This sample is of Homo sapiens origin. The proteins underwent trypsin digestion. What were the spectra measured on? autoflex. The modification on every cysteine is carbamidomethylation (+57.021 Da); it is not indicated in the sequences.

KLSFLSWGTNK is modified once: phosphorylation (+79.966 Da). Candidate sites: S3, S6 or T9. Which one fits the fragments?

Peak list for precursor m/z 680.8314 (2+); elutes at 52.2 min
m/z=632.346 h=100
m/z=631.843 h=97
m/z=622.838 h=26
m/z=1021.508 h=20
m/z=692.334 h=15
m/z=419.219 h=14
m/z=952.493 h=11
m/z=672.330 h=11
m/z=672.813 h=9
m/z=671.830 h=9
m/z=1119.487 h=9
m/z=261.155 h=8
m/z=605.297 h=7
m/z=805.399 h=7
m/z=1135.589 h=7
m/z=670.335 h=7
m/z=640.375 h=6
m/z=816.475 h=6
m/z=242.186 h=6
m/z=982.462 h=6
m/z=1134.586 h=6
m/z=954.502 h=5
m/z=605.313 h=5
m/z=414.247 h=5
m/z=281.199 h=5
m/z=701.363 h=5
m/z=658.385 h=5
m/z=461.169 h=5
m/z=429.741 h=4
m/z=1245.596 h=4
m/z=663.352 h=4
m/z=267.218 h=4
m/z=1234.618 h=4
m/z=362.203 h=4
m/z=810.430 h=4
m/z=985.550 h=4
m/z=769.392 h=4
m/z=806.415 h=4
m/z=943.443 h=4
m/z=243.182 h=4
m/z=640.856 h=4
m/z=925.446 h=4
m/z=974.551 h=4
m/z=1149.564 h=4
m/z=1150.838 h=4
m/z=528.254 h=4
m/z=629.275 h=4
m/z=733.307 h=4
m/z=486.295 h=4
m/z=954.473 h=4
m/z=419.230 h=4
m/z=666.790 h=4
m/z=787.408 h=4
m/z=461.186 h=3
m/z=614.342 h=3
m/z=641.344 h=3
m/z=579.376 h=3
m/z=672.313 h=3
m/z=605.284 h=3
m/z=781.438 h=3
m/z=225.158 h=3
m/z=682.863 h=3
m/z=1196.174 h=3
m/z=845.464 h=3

Ion evidence (y6 at 692.334 and y8 at 952.493) fits S3, not S6. Take y5 at 605.297, y6 at 692.334 and y8 at 952.493: this evidence fits S3 and not T9. The site of modification is S3; the peptide is KLS[Phospho]FLSWGTNK.

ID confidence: confident, 99%
Fragment annotation: 261.16 y2 | 362.20 y3 | 419.23 y4 | 605.30 y5 | 692.33 y6 | 952.49 y8 | 1119.49 y9 | 242.19 b2 | 787.41 y7-H2O | 1021.51 y9-H3PO4 | 1134.59 y10-H3PO4 | 225.16 b2-NH3 | 658.39 b6-H3PO4 | 631.84 parent-H3PO4 2+ | 671.83 parent-H2O 2+ | 672.33 parent-NH3 2+ | 632.35 parent-H3PO4 2+ isotope | 1135.59 y10-H3PO4 isotope